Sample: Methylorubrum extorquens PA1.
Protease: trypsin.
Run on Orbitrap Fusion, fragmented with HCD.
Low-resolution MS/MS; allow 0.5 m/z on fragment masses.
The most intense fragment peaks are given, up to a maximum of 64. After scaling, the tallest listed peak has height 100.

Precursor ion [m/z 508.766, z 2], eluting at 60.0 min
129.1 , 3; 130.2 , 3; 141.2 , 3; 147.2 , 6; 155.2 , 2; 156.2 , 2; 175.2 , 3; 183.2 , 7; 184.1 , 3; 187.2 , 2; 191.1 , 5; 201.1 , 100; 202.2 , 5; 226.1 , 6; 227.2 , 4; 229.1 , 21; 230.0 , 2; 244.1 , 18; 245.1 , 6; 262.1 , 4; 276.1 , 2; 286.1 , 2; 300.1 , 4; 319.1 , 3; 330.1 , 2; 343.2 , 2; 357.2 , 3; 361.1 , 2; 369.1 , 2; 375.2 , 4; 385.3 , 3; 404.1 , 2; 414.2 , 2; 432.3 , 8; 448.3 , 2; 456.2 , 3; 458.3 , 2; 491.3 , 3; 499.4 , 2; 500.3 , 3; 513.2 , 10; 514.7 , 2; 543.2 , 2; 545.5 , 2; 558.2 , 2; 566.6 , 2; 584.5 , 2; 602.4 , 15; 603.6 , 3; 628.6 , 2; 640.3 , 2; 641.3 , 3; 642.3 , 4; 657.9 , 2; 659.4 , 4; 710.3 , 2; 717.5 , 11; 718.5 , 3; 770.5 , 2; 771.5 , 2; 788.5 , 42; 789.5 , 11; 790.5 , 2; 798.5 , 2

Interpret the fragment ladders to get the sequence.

The precursor is at m/z 508.766, its charge is 2+, and its neutral mass is 1015.517 Da.

y series, C-terminal end first, starting from the mass of water plus a proton (19.018):
y1 147.2: +128.2 = K/Q
y2 262.1: +114.9 = D
y3 375.2: +113.1 = L/I
y4 432.3: +57.1 = G
y6 602.4: +170.1 = perhaps A + V, or G + L/I (order unknown)
y7 717.5: +115.1 = D
y8 788.5: +71.0 = A
The last y ion falls 228.0 short of MH+, which corresponds to perhaps D + L/I, or E + V, or M + P, or N + N (order unknown)

b series, reading in from the N-terminus, initial value a proton (1.007):
b2 229.1: +228.1 = perhaps D + L/I, or E + V, or M + P, or N + N (order unknown)
b3 300.1: +71.0 = A
b? 642.3: +342.2 = perhaps R + W (order unknown)
From the final b ion to the whole peptide (MH+ minus water): 356.2 = residues left unassigned

Sequence with mass gaps: [228.1 Da]AD[170.1 Da]GLD(K/Q). L = Leu or Ile.

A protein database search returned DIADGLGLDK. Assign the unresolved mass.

The gap of 228.1 is DI, calculated 228.111.
The gap of 170.1 is GL, calculated 170.106.
Its calculated mass is 1015.519 Da, and the precursor gives 1015.517.

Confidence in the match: very strong
Matched peaks: y1-H2O 129.1; y1 147.2; a2 201.1; b2 229.1; y2-H2O 244.1; y2 262.1; b3 300.1; y3-H2O 357.2; y3 375.2; y4 432.3; y6 602.4; b7 642.3; y7 717.5; y7 iso1 718.5; y8-H2O 770.5; y8 788.5; y8 iso1 789.5